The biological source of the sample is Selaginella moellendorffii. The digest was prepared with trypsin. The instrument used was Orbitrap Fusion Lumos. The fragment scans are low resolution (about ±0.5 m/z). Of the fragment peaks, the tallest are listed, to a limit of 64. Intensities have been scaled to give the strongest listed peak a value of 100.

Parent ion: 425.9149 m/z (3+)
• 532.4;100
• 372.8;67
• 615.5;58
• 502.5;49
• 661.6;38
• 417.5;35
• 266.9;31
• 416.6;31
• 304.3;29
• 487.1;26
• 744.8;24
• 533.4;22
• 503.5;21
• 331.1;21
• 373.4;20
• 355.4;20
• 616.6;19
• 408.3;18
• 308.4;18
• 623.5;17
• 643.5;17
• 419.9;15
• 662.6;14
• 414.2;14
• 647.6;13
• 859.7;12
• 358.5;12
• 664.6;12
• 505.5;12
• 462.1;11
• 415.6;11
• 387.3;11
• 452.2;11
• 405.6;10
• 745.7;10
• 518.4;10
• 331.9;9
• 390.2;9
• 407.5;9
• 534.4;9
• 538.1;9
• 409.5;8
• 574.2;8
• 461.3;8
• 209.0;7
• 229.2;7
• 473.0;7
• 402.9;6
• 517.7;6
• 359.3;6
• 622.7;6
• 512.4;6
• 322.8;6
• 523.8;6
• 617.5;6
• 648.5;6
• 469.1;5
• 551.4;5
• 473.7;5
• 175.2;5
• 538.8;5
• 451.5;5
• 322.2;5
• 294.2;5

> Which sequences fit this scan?
KLIFLEDLER (confident, 99%)

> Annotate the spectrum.
532.4  y4
372.8  b6²⁺
615.5  b5
502.5  b4
661.6  y5
417.5  y3
266.9  y4²⁺
304.3  y2
487.1  b8²⁺
533.4  y4 M+1
503.5  b4 M+1
331.1  y5²⁺
355.4  b3
616.6  b5 M+1
308.4  b5²⁺
643.5  y5-H2O
662.6  y5 M+1
859.7  b7
461.3  y7²⁺
551.4  b9²⁺
175.2  y1

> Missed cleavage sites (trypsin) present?
1; cleavage was missed after K1.

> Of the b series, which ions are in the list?
b3, b4, b5, b6, b7, b8 and b9.

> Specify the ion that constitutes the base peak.
The m/z 532.4 peak is y4, meaning the last 4 residues (DLER), charge 1+.